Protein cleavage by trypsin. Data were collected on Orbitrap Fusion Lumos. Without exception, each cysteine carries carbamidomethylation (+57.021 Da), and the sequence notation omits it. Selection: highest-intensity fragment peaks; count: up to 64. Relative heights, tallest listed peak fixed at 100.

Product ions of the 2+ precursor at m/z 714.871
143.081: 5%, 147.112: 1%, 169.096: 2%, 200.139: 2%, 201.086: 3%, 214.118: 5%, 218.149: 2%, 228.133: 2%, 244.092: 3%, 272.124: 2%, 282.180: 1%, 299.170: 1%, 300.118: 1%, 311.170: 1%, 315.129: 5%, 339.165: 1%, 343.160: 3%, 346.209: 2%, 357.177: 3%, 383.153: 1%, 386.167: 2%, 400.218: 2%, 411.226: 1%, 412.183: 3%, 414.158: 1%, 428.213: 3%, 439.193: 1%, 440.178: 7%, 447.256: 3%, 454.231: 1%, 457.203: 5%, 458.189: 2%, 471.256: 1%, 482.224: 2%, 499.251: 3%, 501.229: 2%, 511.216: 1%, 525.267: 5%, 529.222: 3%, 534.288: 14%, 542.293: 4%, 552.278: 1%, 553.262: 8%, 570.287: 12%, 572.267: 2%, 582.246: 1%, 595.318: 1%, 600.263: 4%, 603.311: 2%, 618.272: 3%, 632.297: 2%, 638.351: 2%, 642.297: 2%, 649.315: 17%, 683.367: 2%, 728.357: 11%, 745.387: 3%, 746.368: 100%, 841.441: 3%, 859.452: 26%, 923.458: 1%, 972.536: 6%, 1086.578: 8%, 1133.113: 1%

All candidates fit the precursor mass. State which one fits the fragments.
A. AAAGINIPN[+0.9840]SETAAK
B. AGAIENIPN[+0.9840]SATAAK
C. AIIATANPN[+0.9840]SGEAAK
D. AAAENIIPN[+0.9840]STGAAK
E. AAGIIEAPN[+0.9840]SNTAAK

Answer: D (AAAENIIPN[+0.9840]STGAAK).

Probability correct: 99%
Fragment assignments: 147.112 (y1) | 218.149 (y2) | 346.209 (y4) | 447.256 (y5) | 534.288 (y6) | 649.315 (y7) | 746.368 (y8) | 859.452 (y9) | 972.536 (y10) | 1086.578 (y11) | 143.081 (b2) | 214.118 (b3) | 343.160 (b4) | 457.203 (b5) | 570.287 (b6) | 683.367 (b7) | 200.139 (y2-H2O) | 728.357 (y8-H2O) | 841.441 (y9-H2O) | 439.193 (b5-H2O) | 440.178 (b5-NH3) | 552.278 (b6-H2O) | 553.262 (b6-NH3) | 542.293 (a6) | 201.086 (internal AE) | 228.133 (internal NI) | 244.092 (internal EN) | 272.124 (internal AAE) | 300.118 (internal PN[+0.9840]S) | 315.129 (internal AEN) | 339.165 (internal ENI-H2O) | 357.177 (internal ENI) | 386.167 (internal AAEN) | 428.213 (internal AENI) | 458.189 (internal PN[+0.9840]STG) | 529.222 (internal PN[+0.9840]STGA)